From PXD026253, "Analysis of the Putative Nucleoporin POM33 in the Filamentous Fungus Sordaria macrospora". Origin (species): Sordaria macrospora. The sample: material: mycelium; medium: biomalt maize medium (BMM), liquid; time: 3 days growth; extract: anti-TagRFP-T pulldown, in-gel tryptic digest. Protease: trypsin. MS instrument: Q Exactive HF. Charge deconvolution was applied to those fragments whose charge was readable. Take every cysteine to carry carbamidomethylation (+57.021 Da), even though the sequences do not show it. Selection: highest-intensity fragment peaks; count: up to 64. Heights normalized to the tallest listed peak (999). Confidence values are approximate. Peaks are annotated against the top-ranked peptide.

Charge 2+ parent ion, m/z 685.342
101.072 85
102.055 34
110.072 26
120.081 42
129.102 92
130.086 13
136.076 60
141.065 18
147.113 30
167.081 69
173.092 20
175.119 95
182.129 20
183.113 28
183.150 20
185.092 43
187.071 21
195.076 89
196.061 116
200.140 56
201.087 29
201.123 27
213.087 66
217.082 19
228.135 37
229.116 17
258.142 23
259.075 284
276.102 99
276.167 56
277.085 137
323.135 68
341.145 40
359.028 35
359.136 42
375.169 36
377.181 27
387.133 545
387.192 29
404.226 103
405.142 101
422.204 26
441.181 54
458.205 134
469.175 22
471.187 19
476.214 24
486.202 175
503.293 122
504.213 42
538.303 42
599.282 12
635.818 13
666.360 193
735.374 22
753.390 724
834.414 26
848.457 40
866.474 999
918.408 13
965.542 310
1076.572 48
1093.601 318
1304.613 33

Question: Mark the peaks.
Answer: 175.119 -> y1 +R, 276.167 -> y2 +T, 404.226 -> y3 +Q, 503.293 -> y4 +V, 666.360 -> y5 +Y, 753.390 -> y6 +S, 866.474 -> y7 +L, 965.542 -> y8 +V, 1093.601 -> y9 +Q, 277.085 -> b2 +EM[+15.9949], 405.142 -> b3 +Q, 504.213 -> b4 +V, 735.374 -> y6-H2O, 848.457 -> y7-H2O, 1076.572 -> y9-NH3, 538.303 -> y9-H2O++, 213.087 -> b2-CH4SO, 259.075 -> b2-H2O, 341.145 -> b3-CH4SO, 387.133 -> b3-H2O, 486.202 -> b4-H2O, 599.282 -> b5-H2O, 102.055 -> a1, 476.214 -> a4, 183.113 -> internal LS-H2O, 200.140 -> internal QV-CO, 201.123 -> internal LS, 228.135 -> internal QV, 276.102 -> internal M[+15.9949]Q, 375.169 -> internal M[+15.9949]QV, 101.072 -> immonium Q, 136.076 -> immonium Y

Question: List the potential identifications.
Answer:
  EM[+15.9949]QVLSYVQTR (almost certain, 99%)

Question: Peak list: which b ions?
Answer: b2, b3 and b4.